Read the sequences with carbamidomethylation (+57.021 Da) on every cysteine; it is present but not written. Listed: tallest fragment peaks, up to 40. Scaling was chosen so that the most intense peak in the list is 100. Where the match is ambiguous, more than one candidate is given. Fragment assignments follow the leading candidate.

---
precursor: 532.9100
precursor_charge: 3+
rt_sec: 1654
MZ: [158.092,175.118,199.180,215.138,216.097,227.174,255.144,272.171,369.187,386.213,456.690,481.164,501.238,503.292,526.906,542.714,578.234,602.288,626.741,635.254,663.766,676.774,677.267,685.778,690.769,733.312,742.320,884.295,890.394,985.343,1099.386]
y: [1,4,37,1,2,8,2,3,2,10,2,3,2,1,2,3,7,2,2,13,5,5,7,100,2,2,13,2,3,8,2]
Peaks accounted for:
* 158.092 = y1-NH3+
* 175.118 = y1+
* 199.180 = a2+
* 215.138 = IT internal
* 216.097 = TN internal
* 227.174 = b2+
* 255.144 = y2-NH3+
* 272.171 = y2+
* 369.187 = y3-NH3+
* 386.213 = y3+
* 501.238 = y4+
* 526.906 = p-H2O+++
* 542.714 = y10++
* 578.234 = y11++
* 602.288 = y5+
* 626.741 = y12-NH3++
* 635.254 = y12++
* 676.774 = y13-H2O++
* 677.267 = y13-NH3++
* 685.778 = y13++
* 733.312 = y14-H2O++
* 742.320 = y14++
* 890.394 = y8+
Putative peptide: LITNAGDSSNTDNPR plus a sodium ion in place of a proton (+21.982 Da), site not determined, probability 90%
Protein: Putative 2-alkenal reductase (NVIE_011300, A0A060HP70) | Observed mass: 1595.708 Da

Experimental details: In terms of species, the sample is from Nitrososphaera viennensis EN76. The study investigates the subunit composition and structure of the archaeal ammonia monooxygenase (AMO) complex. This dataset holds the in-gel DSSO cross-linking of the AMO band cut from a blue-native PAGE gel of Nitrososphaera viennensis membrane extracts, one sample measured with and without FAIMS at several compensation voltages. Sample details: strain: EN76; material: membrane protein complex (ammonia monooxygenase band); treatment: DSSO cross-linking; medium: freshwater medium with ammonium chloride and pyruvate, continuous culture; extract: DDM membrane extract, BN-PAGE band 7. enzyme=trypsin. Instrument: Q Exactive HF; fragmentation: HCD.